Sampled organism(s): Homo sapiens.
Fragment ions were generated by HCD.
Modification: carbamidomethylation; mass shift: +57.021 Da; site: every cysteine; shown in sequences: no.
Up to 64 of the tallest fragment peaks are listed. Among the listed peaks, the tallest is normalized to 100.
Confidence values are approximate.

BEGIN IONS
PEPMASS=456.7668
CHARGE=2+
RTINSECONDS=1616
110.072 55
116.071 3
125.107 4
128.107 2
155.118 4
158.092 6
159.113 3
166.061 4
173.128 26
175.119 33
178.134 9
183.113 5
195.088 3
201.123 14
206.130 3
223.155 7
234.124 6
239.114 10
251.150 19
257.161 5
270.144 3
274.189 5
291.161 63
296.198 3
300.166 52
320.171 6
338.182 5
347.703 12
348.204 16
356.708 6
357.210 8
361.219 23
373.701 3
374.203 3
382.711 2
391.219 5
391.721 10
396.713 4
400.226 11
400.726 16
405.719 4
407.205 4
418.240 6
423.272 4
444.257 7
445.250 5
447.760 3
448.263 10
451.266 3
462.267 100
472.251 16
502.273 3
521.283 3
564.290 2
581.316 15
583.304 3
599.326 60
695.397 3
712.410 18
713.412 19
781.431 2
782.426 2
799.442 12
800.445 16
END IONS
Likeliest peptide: LSLHTSVR - 99%
Calculated mass: 911.5189 Da; Precursor mass error: +0.2 ppm; Protein: Scavenger receptor class A member 3 (SCARA3, Q6AZY7); Stretches of unproven order: none
Peaks accounted for:
ion	m/z
y4	462.267
y5-H2O^2	291.161
y5	599.326
imm(H)	110.072
y5^2	300.166
y1	175.119
a2	173.128
y3	361.219
internal-LH	251.150
y6	712.410
y5-H2O	581.316
b2	201.123
y6-H2O^2	347.703
y7	799.442
y7^2	400.226
internal-HT	239.114
y4-H2O	444.257
internal-LH-CO	223.155
y1-NH3	158.092
y6^2	356.708
internal-SLH-H2O	320.171
y7-H2O^2	391.219
y2-NH3	257.161
y2	274.189
internal-SLH	338.182
b2-H2O	183.113
a4	423.272
b3-H2O	296.198
precursor-H2O^2	447.760
b4	451.266
y7-H2O	781.431